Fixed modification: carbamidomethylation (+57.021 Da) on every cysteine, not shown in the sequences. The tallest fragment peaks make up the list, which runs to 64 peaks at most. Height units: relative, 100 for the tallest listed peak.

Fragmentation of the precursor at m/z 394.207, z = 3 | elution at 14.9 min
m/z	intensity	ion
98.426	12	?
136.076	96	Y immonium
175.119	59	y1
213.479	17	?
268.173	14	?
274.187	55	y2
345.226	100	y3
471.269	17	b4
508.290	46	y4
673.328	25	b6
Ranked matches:
* RKADSDYAVR (0.99)
Molecular formula: C49H81N17O17 | Theoretical neutral mass: 1179.5996 Da | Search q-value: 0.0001

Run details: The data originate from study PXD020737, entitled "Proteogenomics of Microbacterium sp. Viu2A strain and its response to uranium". Origin (species): Microbacterium sp. Recorded for this sample: strain: Viu2A. The peptides result from digestion with trypsin. Instrument used: Q Exactive HF.